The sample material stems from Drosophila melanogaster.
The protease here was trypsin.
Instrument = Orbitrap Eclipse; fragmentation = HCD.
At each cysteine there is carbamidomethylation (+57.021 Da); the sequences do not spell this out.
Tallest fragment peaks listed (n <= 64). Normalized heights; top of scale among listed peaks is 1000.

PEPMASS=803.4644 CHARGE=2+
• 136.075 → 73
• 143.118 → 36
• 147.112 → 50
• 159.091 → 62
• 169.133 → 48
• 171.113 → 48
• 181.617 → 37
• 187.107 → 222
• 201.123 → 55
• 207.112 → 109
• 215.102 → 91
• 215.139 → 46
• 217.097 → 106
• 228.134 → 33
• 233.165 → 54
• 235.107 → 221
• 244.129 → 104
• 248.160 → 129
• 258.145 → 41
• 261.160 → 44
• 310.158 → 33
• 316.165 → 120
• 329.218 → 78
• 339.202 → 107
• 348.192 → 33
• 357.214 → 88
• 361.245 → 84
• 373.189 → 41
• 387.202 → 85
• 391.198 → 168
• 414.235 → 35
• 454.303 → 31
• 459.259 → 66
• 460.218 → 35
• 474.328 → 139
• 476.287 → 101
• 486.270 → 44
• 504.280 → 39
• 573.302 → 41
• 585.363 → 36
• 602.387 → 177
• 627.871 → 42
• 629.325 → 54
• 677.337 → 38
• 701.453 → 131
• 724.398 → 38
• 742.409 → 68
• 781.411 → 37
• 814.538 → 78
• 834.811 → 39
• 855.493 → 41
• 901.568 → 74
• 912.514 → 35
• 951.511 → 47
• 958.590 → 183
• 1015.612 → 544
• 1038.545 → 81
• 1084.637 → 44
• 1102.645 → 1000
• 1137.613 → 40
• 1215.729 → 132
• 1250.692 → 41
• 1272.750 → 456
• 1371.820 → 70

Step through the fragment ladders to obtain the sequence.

The precursor is at m/z 803.4644, its charge is 2+, and its neutral mass is 1604.914 Da.

In the y series, reading runs from the C-terminus and begins at water plus a proton (19.018):
y1 147.112: +128.094 = K
y2 248.160: +101.048 = T
y3 361.245: +113.085 = L/I
y4 474.328: +113.083 = L/I
y5 602.387: +128.059 = Q
y6 701.453: +99.066 = V
y7 814.538: +113.085 = L/I
y8 901.568: +87.030 = S
y9 958.590: +57.022 = G
y10 1015.612: +57.022 = G
y11 1102.645: +87.033 = S
y12 1215.729: +113.084 = L/I
y13 1272.750: +57.021 = G
y14 1371.820: +99.070 = V
Remainder from the last y ion to MH+: 234.10 = possibly A + Y, or F + S, or H + P

b ions: N-terminus first, starting mass one proton (1.007):
b2 235.107: +234.100 = possibly A + Y, or F + S, or H + P
b? 391.198: +156.091 = possibly R, or G + V
b? 504.280: +113.082 = L/I

Combined: <234.100>VGLSGGSLVQLLTK. These steps give only the mass of each gap. Each L may be isoleucine.

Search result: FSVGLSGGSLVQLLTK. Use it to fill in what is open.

The gap of 234.100 is FS, calculated 234.100.
Peptide mass: 1604.914 Da (calculated).

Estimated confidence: near certain, 99%
Peaks accounted for: y1 (147.112); y2 (248.160); y3 (361.245); y4 (474.328); y5 (602.387); y6 (701.453); y7 (814.538); y8 (901.568); y9 (958.590); y10 (1015.612); y11 (1102.645); y12 (1215.729); y13 (1272.750); y14 (1371.820); b2 (235.107); b4 (391.198); b5 (504.280); y5-NH3 (585.363); y11-H2O (1084.637); y13-H2O++ (627.871); b2-H2O (217.097); b3-H2O (316.165); b4-H2O (373.189); b5-H2O (486.270); b6-H2O (573.302); a2 (207.112); a5 (476.287); int(GL-CO) (143.118); int(GL) (171.113); int(SV) (187.107); int(LS) (201.123); int(LT) (215.139); int(VQ) (228.134); int(SVG) (244.129); int(GLS) (258.145); int(SVGL) (357.214); int(LVQL) (454.303)